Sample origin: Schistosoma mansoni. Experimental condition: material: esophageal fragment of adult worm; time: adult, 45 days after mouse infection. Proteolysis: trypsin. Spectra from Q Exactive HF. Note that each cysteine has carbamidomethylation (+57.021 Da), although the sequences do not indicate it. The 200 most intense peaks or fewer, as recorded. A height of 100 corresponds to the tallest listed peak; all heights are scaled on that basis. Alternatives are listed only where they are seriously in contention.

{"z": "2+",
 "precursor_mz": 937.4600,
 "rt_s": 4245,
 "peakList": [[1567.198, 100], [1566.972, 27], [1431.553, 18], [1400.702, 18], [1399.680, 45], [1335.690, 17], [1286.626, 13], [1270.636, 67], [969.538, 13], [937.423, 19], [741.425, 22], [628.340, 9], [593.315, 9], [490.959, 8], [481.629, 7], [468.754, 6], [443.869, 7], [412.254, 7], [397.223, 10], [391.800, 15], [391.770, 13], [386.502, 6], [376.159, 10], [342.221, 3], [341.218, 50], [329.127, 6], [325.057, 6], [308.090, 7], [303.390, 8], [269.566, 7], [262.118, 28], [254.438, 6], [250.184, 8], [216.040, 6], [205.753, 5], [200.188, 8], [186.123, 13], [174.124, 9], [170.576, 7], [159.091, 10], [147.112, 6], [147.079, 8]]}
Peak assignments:
1270.64 → y11
1399.68 → y12
262.12 → b2
741.43 → y7
969.54 → y9
159.09 → imm W
376.16 → b3
628.34 → y6
What it could be: {"FNNVEWDLDLGPGEIR": 0.90}
Calculated mass: 1872.9006 Da | Precursor error: +2.6 ppm | Matched intensity: 31% | Bonds covered: 7 of 15 | Precursor neutral mass: 1872.905 Da